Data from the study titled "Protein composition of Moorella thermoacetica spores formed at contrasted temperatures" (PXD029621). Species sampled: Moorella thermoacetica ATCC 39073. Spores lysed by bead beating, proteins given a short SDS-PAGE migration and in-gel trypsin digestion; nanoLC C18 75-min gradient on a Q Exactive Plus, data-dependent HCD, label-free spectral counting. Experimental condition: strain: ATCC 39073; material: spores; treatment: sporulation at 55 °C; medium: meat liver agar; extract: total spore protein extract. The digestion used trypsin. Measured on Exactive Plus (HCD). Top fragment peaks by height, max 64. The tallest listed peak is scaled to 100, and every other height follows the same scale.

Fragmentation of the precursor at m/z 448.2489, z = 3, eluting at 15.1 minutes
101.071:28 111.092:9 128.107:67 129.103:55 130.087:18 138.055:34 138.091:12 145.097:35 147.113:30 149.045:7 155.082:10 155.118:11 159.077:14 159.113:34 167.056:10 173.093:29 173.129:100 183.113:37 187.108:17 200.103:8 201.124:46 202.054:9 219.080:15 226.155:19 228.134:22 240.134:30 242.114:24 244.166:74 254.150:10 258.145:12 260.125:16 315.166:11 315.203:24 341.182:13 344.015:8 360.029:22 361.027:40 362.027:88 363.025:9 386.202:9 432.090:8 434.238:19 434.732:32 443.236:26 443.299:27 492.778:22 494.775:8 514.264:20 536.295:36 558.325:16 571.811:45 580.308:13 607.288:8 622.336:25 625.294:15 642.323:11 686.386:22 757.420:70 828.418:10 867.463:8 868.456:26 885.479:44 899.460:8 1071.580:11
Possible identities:
  VTASVQAQDKAPK, confident
Mods: none; Precursor error: -0.3 ppm; Explained intensity: 71%; Measured neutral mass: 1341.725 Da
Assigned peaks: 147.113 = y1+ | 244.166 = y2+ | 315.203 = y3+ | 443.299 = y4+ | 558.325 = y5+ | 686.386 = y6+ | 757.420 = y7+ | 885.479 = y8+ | 492.778 = y9++ | 1071.580 = y10+ | 536.295 = y10++ | 571.811 = y11++ | 622.336 = y12++ | 201.124 = b2+ | 129.103 = y1-H2O+ | 130.087 = y1-NH3+ | 226.155 = y2-H2O+ | 867.463 = y8-H2O+ | 868.456 = y8-NH3+ | 434.238 = y8-H2O++ | 434.732 = y8-NH3++ | 183.113 = b2-H2O+ | 254.150 = b3-H2O+ | 341.182 = b4-H2O+ | 173.129 = a2+ | 145.097 = internal-TA-CO | 155.082 = internal-TA-H2O | 159.077 = internal-AS | 159.113 = internal-SV-CO | 173.093 = internal-TA | 187.108 = internal-SV | 200.103 = internal-QA | 228.134 = internal-VQ | 240.134 = internal-ASV-H2O | 242.114 = internal-TAS-H2O | 258.145 = internal-ASV | 260.125 = internal-TAS | 315.166 = internal-SVQ | 386.202 = internal-ASVQ | 101.071 = immonium Q